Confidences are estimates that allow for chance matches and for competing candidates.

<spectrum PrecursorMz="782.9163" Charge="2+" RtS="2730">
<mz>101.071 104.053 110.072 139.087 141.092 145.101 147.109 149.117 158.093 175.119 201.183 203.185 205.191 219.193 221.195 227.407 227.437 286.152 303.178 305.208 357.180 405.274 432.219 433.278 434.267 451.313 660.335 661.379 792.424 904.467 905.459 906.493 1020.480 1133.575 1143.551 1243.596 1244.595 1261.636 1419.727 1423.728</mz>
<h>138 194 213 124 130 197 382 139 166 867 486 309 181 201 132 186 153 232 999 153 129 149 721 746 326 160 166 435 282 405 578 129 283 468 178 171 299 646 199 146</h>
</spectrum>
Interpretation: (+304.21)-QLDMILDEQR - 0.99
Modified residues: an iTRAQ 8-plex tag on the N-terminus
Elemental formula: C59[13C]7H113N18[15N]O22S
Calculated monoisotopic mass: 1563.8233 Da
Mass error: -3.4 ppm
Intensity explained: 45%
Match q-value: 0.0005
Source protein: Lectin, mannose binding 1 (LMAN1, A0A452G3R8)
Taxon: Capra hircus
Neutral mass: 1563.818 Da
Order not fixed by the main ion series: L2-D3, L6-D7
Peak annotations: imm Q 101.071, imm M 104.053, y1-NH3+ 158.093, y1+ 175.119, y2-NH3+ 286.152, y2+ 303.178, a1+ 405.274, y3+ 432.219, b1+ 433.278, y5+ 660.335, b3+ 661.379, b4+ 792.424, y7+ 904.467

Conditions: Organism: Capra hircus. The digesting enzyme was trypsin. Instrument = Q Exactive HF.